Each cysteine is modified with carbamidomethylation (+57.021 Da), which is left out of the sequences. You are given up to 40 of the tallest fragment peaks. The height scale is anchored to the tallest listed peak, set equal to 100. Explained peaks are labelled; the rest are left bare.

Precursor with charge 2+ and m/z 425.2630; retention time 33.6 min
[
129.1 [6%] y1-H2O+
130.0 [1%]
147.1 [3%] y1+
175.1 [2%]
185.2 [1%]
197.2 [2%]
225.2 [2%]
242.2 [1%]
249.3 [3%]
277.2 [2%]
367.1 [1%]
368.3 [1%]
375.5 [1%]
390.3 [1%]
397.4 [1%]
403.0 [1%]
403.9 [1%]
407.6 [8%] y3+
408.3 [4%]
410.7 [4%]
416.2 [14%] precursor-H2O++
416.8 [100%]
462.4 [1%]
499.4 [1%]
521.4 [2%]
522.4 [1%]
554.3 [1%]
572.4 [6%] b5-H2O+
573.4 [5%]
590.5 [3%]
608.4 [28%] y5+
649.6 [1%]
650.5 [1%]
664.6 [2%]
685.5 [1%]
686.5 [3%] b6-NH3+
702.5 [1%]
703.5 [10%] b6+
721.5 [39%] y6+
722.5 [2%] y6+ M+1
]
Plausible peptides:
1) KLSNFLK (99%)
Mods: none
Chemical formula: C40H68N10O10
Mass error: -0.6 ppm
Explained intensity: 44%
Bond coverage: 4 of 6
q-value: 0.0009
From protein: Polyribonucleotide nucleotidyltransferase (NWMN_0470, A0A0H3K746)
Observed mass: 848.511 Da

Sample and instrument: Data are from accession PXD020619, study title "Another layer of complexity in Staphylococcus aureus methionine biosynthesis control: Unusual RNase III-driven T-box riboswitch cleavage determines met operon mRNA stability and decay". Sample species: Staphylococcus aureus subsp. aureus str. Newman. The protease used was trypsin. For these spectra the fragmentation method was CID. Expect fragment mass errors of up to 0.5 m/z.